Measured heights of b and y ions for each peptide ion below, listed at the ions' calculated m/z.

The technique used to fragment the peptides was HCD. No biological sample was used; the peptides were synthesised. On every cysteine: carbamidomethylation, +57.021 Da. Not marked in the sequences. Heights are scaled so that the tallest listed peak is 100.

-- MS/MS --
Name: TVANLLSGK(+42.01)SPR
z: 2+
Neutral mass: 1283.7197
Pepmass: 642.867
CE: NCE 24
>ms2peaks
175.119   1 [y1] | 201.123   30 [b2] | 272.172   14 [y2] |
359.204   19 [y3] | 386.203   12 [b4] | 393.727   1 [y7++] |
450.269   2 [y8++] | 499.287   26 [b5] | 507.291   3 [y9++] |
529.309   6 [y4] | 542.809   15 [y10++] | 586.331   40 [y5] |
592.343   1 [y11++] | 612.372   9 [b6] | 673.363   100 [y6] |
699.404   3 [b7] | 786.447   87 [y7] | 899.531   17 [y8] |
926.531   3 [b9] | 1013.574   21 [y9] | 1084.611   35 [y10]

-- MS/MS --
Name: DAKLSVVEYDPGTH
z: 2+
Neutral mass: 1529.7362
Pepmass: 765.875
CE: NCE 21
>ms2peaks
156.077   12 [y1] | 257.124   1 [y2] | 315.166   7 [b3] |
411.199   100 [y4] | 428.250   18 [b4] | 515.282   6 [b5] |
526.226   7 [y5] | 614.351   14 [b6] | 672.843   11 [y12++] |
689.289   9 [y6] | 708.362   13 [y13++] | 713.419   11 [b7] |
818.332   15 [y7] | 842.462   6 [b8] | 917.400   20 [y8] |
1005.525   5 [b9] | 1016.468   6 [y9] | 1103.500   16 [y10] |
1120.552   45 [b10] | 1216.584   8 [y11] | 1217.605   2 [b11] |
1375.674   2 [b13]

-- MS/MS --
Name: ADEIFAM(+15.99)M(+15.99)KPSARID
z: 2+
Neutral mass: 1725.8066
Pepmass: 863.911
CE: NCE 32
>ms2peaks
187.071   30 [b2] | 316.114   85 [b3] | 403.230   7 [y3] |
429.198   25 [b4] | 474.267   5 [y4] | 540.762   4 [y9++] |
561.299   6 [y5] | 576.266   17 [b5] | 647.304   9 [b6] |
649.815   16 [y11++] | 658.352   100 [y6] | 706.357   7 [y12++] |
740.850   5 [b13++] | 770.879   6 [y13++] | 786.447   21 [y7] |
794.339   4 [b7] | 797.392   2 [b14++] | 828.392   2 [y14++] |
933.482   12 [y8] | 1080.518   8 [y9] | 1151.555   14 [y10] |
1298.623   12 [y11] | 1411.707   1 [y12]

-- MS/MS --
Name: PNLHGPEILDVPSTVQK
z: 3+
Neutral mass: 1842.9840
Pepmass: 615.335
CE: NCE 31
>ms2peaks
147.113   12 [y1] | 212.103   4 [b2] | 275.171   11 [y2] |
325.187   4 [b3] | 330.190   40 [y6++] | 373.185   31 [b7++] |
374.240   5 [y3] | 379.724   2 [y7++] | 429.727   25 [b8++] |
462.246   12 [b4] | 475.287   5 [y4] | 486.269   5 [b9++] |
519.267   7 [b5] | 543.783   59 [b10++] | 562.320   12 [y5] |
593.317   2 [b11++] | 659.372   100 [y6] | 745.363   21 [b7] |
758.441   10 [y7] | 858.447   25 [b8] | 873.468   20 [y8] |
971.531   3 [b9] | 986.552   6 [y9] | 1086.558   22 [b10] |
1185.626   5 [b11]

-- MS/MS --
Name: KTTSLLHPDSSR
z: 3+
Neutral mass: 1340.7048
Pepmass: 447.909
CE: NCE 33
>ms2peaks
175.119   4 [y1] | 230.150   2 [b2] | 281.135   21 [y5++] |
349.183   27 [y3] | 349.664   16 [y6++] | 391.232   1 [b7++] |
406.206   3 [y7++] | 462.749   4 [y8++] | 464.210   15 [y4] |
506.265   10 [y9++] | 531.314   2 [b5] | 556.788   15 [y10++] |
561.263   100 [y5] | 607.312   16 [y11++] | 644.398   8 [b6] |
698.322   28 [y6] | 781.457   2 [b7] | 811.406   11 [y7] |
924.490   3 [y8] | 1011.522   5 [y9]

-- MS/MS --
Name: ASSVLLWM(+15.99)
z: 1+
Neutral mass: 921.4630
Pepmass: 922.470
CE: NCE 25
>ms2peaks
166.053   11 [y1] | 345.177   9 [b4] | 352.133   100 [y2] |
458.261   43 [b5] | 465.217   52 [y3] | 571.345   41 [b6] |
578.301   26 [y4] | 677.369   6 [y5] | 757.424   29 [b7] |
764.401   2 [y6]

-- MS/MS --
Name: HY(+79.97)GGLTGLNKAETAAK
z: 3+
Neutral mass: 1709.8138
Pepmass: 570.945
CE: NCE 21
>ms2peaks
147.113   24 [y1] | 218.150   14 [y2] | 359.708   9 [y7++] |
381.096   17 [b2] | 390.235   21 [y4] | 416.730   27 [y8++] |
440.192   9 [b8++] | 501.783   18 [y10++] | 519.277   7 [y5] |
561.261   15 [b10++] | 590.314   74 [y6] | 596.779   16 [b11++] |
608.223   16 [b5] | 661.300   37 [b12++] | 665.870   36 [y14++] |
709.271   11 [b6] | 718.409   20 [y7] | 747.343   29 [b14++] |
766.292   32 [b7] | 782.861   45 [b15++] | 787.385   100 [y15++] |
832.452   26 [y8] | 879.376   28 [b8] | 993.419   16 [b9]

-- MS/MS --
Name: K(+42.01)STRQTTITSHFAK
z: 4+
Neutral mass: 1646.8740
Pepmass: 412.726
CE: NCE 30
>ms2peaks
147.113   28 [y1] | 183.113   1 [y3++] | 218.150   17 [y2] |
251.642   12 [y4++] | 258.145   21 [b2] | 295.158   11 [y5++] |
322.180   12 [b5++] | 345.682   21 [y6++] | 365.218   44 [y3] |
372.704   11 [b6++] | 402.224   14 [y7++] | 423.227   18 [b7++] |
428.562   3 [b11+++] | 430.570   2 [y11+++] | 452.748   3 [y8++] |
464.253   8 [y12+++] | 493.263   29 [y13+++] | 502.277   21 [y4] |
503.272   7 [y9++] | 515.294   10 [b4] | 530.293   6 [b9++] |
589.309   46 [y5] | 642.339   3 [b11++] | 643.352   9 [b5] |
690.357   100 [y6] | 744.400   8 [b6] | 803.441   26 [y7] |
845.448   15 [b7] | 904.489   6 [y8] | 958.532   3 [b8]

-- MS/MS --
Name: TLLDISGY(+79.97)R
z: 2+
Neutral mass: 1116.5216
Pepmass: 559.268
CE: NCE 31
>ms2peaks
175.119   6 [y1] | 215.139   75 [b2] | 328.223   6 [b3] |
338.147   4 [y5++] | 418.149   2 [y2] | 443.250   16 [b4] |
452.202   3 [y7++] | 475.170   22 [y3] | 562.202   80 [y4] |
675.286   55 [y5] | 790.313   87 [y6] | 903.397   100 [y7]

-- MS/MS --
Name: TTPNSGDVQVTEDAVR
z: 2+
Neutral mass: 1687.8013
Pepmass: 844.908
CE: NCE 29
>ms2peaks
175.119   3 [y1] | 203.103   4 [b2] | 274.187   1 [y2] |
345.224   7 [y3] | 460.251   4 [y4] | 589.294   4 [y5] |
690.342   19 [y6] | 695.334   1 [y13++] | 743.860   100 [y14++] |
789.410   15 [y7] | 794.384   2 [y15++] | 917.469   23 [y8] |
1016.537   15 [y9] | 1131.564   6 [y10] | 1188.585   14 [y11] |
1275.618   19 [y12] | 1389.661   7 [y13] | 1486.713   10 [y14]

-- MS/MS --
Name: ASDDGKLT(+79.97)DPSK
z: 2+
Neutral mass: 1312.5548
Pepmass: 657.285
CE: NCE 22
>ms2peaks
147.113   8 [y1] | 159.076   4 [b2] | 331.198   100 [y3] |
389.130   15 [b4] | 446.152   5 [b5] | 446.225   30 [y4] |
463.223   6 [y8++] | 520.737   16 [y9++] | 574.247   12 [b6] |
578.250   28 [y10++] | 621.766   13 [y11++] | 627.239   7 [y5] |
687.331   11 [b7] | 740.323   10 [y6] | 868.345   11 [b8] |
925.439   15 [y8] | 983.372   69 [b9] | 1155.493   4 [y10]

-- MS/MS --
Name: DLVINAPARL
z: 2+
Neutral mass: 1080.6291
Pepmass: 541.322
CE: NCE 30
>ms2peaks
229.118   92 [b2] | 328.187   55 [b3] | 359.240   1 [y3] |
377.732   3 [y7++] | 427.266   1 [y8++] | 441.271   4 [b4] |
456.293   31 [y4] | 527.330   28 [y5] | 626.351   3 [b6] |
641.373   100 [y6] | 754.457   90 [y7] | 853.525   22 [y8]

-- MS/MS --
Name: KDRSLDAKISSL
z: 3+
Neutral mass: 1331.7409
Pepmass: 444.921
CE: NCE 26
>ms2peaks
132.102   36 [y1] | 219.134   29 [y2] | 244.129   3 [b2] |
300.677   7 [b5++] | 306.166   7 [y3] | 358.190   16 [b6++] |
393.709   5 [b7++] | 419.250   2 [y4] | 457.756   20 [b8++] |
514.298   24 [b9++] | 545.317   14 [y10++] | 547.345   6 [y5] |
557.814   30 [b10++] | 600.346   3 [b5] | 601.330   34 [b11++] |
602.830   100 [y11++] | 618.382   21 [y6] | 715.373   8 [b6] |
733.409   12 [y7] | 786.410   14 [b7] | 914.505   3 [b8]

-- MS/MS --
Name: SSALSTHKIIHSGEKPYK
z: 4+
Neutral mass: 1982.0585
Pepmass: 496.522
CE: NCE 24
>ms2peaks
147.113   1 [y1] | 175.071   14 [b2] | 246.108   2 [b3] |
473.243   2 [y8++] | 513.288   2 [y13+++] | 542.298   14 [y14+++] |
579.993   24 [y15+++] | 586.327   2 [y10++] | 588.330   1 [b11++] |
603.672   100 [y16+++] | 612.992   1 [b17+++] | 632.683   27 [y17+++] |
808.420   2 [y7] | 812.944   3 [y14++]